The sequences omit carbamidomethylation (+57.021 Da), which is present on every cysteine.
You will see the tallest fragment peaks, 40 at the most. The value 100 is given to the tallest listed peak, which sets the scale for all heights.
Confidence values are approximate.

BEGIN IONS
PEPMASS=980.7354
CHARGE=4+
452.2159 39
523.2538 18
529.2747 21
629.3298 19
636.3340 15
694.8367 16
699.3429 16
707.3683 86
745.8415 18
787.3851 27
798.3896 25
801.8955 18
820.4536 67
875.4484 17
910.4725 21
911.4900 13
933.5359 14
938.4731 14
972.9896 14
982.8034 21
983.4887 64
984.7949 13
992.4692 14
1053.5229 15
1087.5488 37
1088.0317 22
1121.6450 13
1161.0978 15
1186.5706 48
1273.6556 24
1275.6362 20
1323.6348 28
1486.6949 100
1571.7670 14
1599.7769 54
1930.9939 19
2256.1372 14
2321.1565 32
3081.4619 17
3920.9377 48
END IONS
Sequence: YGVKPHDIFEANDLFENTN[Deamidated]HTQVQSTLLALASM[Oxidation]AK [0.35]; alternatively YGVKPHDIFEANDLFEN[Deamidated]TNHTQVQSTLLALASM[Oxidation]AK [0.20]; alternatively YGVKPHDIFEANDLFENTNHTQ[Deamidated]VQSTLLALASM[Oxidation]AK [0.15]; alternatively YGVKPHDIFEANDLFENTNHTQVQ[Deamidated]STLLALASM[Oxidation]AK [0.15]
Positional isomers that this scan does not fully resolve.
Source protein: Calponin-1 (Cnn1, Q08091) | Location: 98-132
What each peak is (first sequence):
mz,ion
452.2159,y4
523.2538,y5
529.2747,b9++
636.3340,y6
707.3683,y7
820.4536,y8
910.4725,b8
933.5359,y9
1087.5488,y20++
1121.6450,y11
1161.0978,y21++
1186.5706,b10
1323.6348,y24-NH3++
1486.6949,b13
1599.7769,b14
1930.9939,y18
2321.1565,y21

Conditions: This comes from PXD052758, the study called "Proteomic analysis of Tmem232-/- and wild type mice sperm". The analysed material came from Mus musculus. Sample conditions: material: sperm from caudal epididymis; time: 8 weeks old; multiplexed genotypes: Tmem232 knockout and wild type. Enzyme used for proteolysis: trypsin. MS used: timsTOF Pro. Where isotope peaks gave a fragment's charge, it was converted to its singly charged m/z.